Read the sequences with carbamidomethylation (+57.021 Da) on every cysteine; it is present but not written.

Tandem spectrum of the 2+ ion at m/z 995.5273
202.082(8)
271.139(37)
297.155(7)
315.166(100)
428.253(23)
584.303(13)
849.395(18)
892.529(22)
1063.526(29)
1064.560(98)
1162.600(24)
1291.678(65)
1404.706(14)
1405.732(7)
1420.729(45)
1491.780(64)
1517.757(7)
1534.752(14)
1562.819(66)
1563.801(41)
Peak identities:
- y7, 892.529
- y9, 1064.560
- y11, 1291.678
- y12, 1420.729
- y13, 1491.780
- y14, 1562.819
- b2, 202.082
- b3, 315.166
- b4, 428.253
- b3-H2O, 297.155
Interpretation: NSLLAAENIGDTIVEFRK
Confidence in the match: 90%
Formula: C87H144N24O29
Precursor mass error: -6.6 ppm
Matched intensity: 71%
Bond coverage: 8 of 17
Protein: Protein translocase subunit SecA (secA, Q88N69)
Location: 664-681
Residues the ladder does not order: N1-S2, N8-I9, G10-D11, T12-K18

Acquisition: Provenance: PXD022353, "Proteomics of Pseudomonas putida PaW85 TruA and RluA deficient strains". Species sampled: Pseudomonas putida KT2440. Sample details: strain: PaW85 (KT2440 isogenic); material: whole cells; genotype: rluA deletion; medium: M9 glucose + casamino acids; time: mid-log phase. The protease here was trypsin. Acquisition instrument: LTQ Orbitrap XL.